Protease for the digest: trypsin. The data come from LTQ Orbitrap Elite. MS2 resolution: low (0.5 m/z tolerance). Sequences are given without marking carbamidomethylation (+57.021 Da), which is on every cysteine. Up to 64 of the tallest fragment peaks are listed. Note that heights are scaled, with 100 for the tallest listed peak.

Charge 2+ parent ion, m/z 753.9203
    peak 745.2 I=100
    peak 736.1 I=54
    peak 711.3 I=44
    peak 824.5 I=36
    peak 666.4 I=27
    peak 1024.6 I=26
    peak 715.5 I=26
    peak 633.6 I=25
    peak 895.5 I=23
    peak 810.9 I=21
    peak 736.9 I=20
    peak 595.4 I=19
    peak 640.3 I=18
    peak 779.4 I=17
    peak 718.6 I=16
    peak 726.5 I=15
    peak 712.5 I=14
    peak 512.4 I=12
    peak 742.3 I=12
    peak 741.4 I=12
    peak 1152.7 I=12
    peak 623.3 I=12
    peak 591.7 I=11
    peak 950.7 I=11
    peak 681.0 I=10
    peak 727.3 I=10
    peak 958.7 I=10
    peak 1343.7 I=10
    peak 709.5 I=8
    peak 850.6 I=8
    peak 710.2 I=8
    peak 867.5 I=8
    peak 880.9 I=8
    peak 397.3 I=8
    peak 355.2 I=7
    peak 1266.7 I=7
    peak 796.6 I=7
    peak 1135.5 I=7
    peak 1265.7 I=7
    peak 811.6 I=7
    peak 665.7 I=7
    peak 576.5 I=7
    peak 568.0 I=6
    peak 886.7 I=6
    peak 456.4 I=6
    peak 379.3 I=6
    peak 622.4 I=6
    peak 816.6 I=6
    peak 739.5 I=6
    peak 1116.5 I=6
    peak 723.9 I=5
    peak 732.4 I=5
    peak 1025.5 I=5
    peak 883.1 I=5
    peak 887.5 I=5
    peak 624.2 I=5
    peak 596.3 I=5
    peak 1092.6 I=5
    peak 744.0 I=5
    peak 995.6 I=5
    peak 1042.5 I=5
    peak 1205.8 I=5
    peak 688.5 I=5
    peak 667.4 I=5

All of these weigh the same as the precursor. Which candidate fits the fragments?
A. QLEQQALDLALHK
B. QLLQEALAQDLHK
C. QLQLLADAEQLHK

Answer: B

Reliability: firm, 99%
Assigned peaks: [(745.2, "parent-H2O++"), (711.3, "y6"), (824.5, "y7"), (666.4, "b6-NH3"), (1024.6, "y9"), (633.6, "y11++"), (895.5, "y8"), (595.4, "b5-NH3"), (640.3, "y5"), (779.4, "b7-NH3"), (712.5, "y6 isotope"), (512.4, "y4"), (1152.7, "y10"), (623.3, "y5-NH3"), (681.0, "b12++ or y12-H2O++"), (1343.7, "b12-NH3"), (867.5, "b8"), (397.3, "y3"), (355.2, "b3"), (796.6, "b7"), (1135.5, "y10-NH3"), (1265.7, "y11"), (379.3, "y3-H2O"), (622.4, "y5-H2O"), (1025.5, "y9 isotope"), (624.2, "y5-NH3 isotope"), (596.3, "b5-NH3 isotope"), (1092.6, "b10-H2O"), (995.6, "b9"), (667.4, "b6-NH3 isotope")]